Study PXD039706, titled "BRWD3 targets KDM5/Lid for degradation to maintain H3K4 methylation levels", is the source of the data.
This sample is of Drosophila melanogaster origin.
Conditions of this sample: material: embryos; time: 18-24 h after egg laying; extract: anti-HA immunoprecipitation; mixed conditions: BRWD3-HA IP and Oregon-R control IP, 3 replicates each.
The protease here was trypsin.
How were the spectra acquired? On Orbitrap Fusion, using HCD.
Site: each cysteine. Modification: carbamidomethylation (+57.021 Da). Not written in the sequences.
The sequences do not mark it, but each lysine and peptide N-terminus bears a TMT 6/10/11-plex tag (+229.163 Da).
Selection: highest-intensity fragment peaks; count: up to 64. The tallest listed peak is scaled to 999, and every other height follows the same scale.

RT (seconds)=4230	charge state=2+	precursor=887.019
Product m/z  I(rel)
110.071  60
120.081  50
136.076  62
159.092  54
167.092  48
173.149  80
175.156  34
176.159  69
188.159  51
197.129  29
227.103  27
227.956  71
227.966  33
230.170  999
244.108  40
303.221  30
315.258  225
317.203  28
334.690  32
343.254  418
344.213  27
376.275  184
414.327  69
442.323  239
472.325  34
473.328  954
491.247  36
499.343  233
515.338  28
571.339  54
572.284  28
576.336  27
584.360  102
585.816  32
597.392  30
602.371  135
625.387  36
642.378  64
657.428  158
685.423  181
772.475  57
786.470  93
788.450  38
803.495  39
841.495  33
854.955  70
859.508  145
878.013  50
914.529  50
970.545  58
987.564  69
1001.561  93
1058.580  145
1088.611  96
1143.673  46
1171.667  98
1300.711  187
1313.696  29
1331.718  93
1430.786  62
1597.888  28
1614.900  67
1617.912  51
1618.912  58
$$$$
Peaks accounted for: y(1) +K = 376.28, y(2) +P = 473.33, y(3) +E = 602.37, y(5) +GI = 772.48, y(6) +S = 859.51, y(7) +Q = 987.56, y(8) +T = 1088.61, y(10) +GW = 1331.72, y(11) +V = 1430.79, b(1) +I = 343.25, b(2) +V = 442.32, b(3) +G = 499.34, b(4) +W = 685.42, b(5) +T = 786.47, b(6) +Q = 914.53, b(7) +S = 1001.56, b(8) +G = 1058.58, b(9) +I = 1171.67, b(10) +E = 1300.71, y(3)-H2O = 584.36, y(6)-H2O = 841.50, y(7)-NH3 = 970.55, y(10)-H2O = 1313.70, a(1) = 315.26, a(2) = 414.33, a(4) = 657.43, a(9) = 1143.67, p-H2O++ = 878.01, internal EP = 227.10, internal GW = 244.11, imm W = 159.09, tag ion = 230.17
Proposed peptide: IVGWTQSGIEPK (99%)
Share of listed intensity explained: 79%
Cleavages seen: 11 of 11
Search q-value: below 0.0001
Residues the ladder does not order: none